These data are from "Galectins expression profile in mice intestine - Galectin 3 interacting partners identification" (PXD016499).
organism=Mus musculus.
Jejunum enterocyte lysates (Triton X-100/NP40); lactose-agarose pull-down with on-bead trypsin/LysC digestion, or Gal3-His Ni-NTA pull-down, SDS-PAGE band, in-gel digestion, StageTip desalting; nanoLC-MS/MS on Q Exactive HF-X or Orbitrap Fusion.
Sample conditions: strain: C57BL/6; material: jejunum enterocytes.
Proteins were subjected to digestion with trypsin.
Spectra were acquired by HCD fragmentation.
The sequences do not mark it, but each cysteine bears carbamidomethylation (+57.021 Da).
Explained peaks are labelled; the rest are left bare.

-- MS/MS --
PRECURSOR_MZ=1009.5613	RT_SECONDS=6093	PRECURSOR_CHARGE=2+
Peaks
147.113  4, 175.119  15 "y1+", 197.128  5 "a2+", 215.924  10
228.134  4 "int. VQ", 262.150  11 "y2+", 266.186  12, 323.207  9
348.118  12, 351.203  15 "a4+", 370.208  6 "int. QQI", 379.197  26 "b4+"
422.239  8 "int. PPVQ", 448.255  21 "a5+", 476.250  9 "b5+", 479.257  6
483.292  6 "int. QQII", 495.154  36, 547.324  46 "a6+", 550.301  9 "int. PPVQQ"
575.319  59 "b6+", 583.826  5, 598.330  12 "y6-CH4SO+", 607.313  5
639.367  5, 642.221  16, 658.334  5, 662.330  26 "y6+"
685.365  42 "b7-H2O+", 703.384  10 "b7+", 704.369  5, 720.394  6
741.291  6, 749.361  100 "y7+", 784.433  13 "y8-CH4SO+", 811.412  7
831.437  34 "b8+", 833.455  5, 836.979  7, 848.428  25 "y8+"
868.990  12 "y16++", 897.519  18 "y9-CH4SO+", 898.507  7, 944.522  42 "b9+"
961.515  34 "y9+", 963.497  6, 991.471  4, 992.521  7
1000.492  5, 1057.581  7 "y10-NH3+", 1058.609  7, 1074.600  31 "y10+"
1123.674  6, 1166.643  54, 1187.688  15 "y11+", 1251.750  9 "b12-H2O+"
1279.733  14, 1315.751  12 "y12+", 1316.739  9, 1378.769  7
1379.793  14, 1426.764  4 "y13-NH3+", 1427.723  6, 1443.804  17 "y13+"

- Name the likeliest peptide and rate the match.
  [-17.0265]-QLGPPVQQIILVSPM[+15.9949]GVSR (confidence 99%)